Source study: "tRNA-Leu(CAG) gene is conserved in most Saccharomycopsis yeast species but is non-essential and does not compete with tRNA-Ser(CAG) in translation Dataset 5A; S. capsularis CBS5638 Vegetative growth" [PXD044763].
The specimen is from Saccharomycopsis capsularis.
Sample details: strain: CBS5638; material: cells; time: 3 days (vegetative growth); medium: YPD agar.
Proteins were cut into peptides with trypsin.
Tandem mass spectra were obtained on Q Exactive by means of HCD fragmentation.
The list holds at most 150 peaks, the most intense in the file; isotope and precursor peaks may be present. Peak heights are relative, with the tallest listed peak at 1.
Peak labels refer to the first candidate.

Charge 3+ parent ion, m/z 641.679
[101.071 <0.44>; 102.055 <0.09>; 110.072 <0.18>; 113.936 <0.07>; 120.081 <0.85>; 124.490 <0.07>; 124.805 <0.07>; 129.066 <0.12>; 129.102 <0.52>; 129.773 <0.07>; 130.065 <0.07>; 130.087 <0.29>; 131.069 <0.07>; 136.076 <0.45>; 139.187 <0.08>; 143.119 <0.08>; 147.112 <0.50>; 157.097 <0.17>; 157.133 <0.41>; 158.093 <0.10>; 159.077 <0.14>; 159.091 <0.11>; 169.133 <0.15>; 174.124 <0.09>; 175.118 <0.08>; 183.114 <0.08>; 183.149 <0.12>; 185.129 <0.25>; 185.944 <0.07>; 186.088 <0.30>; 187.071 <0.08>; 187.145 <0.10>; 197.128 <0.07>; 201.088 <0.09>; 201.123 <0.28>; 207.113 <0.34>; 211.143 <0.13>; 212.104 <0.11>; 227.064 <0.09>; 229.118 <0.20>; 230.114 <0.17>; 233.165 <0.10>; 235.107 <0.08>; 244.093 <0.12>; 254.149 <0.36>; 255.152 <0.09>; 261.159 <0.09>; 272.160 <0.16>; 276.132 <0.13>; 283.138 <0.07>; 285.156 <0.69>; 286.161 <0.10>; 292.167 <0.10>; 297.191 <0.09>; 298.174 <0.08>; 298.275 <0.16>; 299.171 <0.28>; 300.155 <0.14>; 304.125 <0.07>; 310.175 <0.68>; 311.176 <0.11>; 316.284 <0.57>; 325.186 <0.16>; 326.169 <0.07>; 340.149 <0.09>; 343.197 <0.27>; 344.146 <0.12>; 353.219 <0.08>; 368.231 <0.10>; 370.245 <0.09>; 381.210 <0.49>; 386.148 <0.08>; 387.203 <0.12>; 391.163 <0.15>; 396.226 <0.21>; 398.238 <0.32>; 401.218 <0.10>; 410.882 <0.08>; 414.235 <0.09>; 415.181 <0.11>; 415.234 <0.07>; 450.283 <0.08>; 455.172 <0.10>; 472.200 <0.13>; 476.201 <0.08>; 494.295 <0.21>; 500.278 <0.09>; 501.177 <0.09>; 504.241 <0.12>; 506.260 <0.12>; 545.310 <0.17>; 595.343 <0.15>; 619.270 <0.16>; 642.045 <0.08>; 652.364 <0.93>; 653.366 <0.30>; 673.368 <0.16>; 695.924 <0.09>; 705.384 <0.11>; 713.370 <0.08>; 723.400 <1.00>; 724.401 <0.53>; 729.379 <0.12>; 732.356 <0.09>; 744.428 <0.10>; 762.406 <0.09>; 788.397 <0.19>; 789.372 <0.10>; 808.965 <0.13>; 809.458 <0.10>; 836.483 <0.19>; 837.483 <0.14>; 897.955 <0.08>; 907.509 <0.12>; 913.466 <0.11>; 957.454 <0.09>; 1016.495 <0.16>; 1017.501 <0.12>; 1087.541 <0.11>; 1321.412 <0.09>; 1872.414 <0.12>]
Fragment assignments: 147.11 -> y1 +K; 310.18 -> y2 +Y; 381.21 -> y3 +A; 494.30 -> y4 +I; 595.34 -> y5 +T; 298.17 -> y5^2; 652.36 -> y6 +G; 723.40 -> y7 +A; 836.48 -> y8 +L; 907.51 -> y9 +A; 157.10 -> b2 +VG; 285.16 -> b3 +Q; 398.24 -> b4 +L; 545.31 -> b5 +F; 673.37 -> b6 +Q; 788.40 -> b7 +D; 1016.50 -> b9 +LD; 1087.54 -> b10 +A; 130.09 -> y1-NH3; 292.17 -> y2-H2O; 705.38 -> y7-H2O; 129.10 -> a2; 370.25 -> a4; 129.07 -> internal-AG; 157.13 -> internal-AL-CO; 158.09 -> internal-GQ-CO; 159.08 -> internal-GT; 185.13 -> internal-AL; 186.09 -> internal-GQ; 187.07 -> internal-DA; 201.12 -> internal-DL-CO; 207.11 -> internal-AY-CO; 212.10 -> internal-AGT-H2O; 229.12 -> internal-DL; 230.11 -> internal-AGT; 233.17 -> internal-LF-CO; 235.11 -> internal-AY; 244.09 -> internal-QD; 254.15 -> internal-GTI-H2O; 261.16 -> internal-LF; 272.16 -> internal-GTI; 276.13 -> internal-FQ; 299.17 -> internal-GQL; 300.16 -> internal-LDA; 343.20 -> internal-LAGT; 344.15 -> internal-DLD; 415.18 -> internal-DLDA; 472.20 -> internal-QDLD; 504.24 -> internal-LFQD; 101.07 -> Imm-Q; 120.08 -> Imm-F; 136.08 -> Imm-Y; 255.15 -> internal-GTI-H2O iso1; 286.16 -> b3 iso1; 311.18 -> y2 iso1; 653.37 -> y6 iso1; 724.40 -> y7 iso1; 837.48 -> y8 iso1; 1017.50 -> b9 iso1
Top hit: VGQLFQDLDALAGTIAYK - almost certain, 99%
PTMs: none; Explained intensity: 70%; Bonds covered: 15 of 17; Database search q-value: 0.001; Protein: HotDog ACOT-type domain-containing protein (DASC09_026820, A0AAV5QL57); Observed mass: 1922.015 Da